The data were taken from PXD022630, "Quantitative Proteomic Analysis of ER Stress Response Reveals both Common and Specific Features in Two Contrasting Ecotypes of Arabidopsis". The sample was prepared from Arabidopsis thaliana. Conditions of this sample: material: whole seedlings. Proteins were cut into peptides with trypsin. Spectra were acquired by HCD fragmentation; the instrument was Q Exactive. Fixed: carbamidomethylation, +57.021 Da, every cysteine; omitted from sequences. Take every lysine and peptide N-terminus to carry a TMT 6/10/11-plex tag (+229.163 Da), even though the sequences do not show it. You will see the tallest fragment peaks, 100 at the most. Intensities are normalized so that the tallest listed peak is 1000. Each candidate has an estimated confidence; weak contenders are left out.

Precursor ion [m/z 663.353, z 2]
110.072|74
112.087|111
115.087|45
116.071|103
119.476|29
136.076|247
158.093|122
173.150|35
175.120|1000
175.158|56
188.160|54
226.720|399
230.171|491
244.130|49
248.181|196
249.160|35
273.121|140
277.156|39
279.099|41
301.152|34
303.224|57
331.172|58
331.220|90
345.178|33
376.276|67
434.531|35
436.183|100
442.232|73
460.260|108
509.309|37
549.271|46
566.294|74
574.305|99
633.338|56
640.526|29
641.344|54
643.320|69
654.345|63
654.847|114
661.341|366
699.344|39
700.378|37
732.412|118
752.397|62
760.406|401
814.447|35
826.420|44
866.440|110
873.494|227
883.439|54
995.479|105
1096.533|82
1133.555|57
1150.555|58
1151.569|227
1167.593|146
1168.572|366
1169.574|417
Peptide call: TENSVLYDR
Match confidence: secure
Elemental formula: C54[13C]4H93N14[15N]O20 | Intensity explained: 64% | Cleavages seen: 7 of 8 | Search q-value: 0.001 | Order not shown by the fragments: Y7-D8
Explained peaks:
175.12  y1
566.29  y4
752.40  y6
866.44  y7
995.48  y8
331.22  b1
460.26  b2
574.31  b3
661.34  b4
760.41  b5
873.49  b6
1151.57  b8
158.09  y1-NH3
273.12  y2-NH3
436.18  y3-NH3
549.27  y4-NH3
643.32  b4-H2O
1133.56  b8-H2O
303.22  a1
633.34  a4
732.41  a5
654.35  parent-H2O^2+
654.85  parent-NH3^2+
249.16  int. LY-CO
277.16  int. LY
279.10  int. YD
301.15  int. NSV
112.09  immonium R-NH3
136.08  immonium Y
230.17  tag ion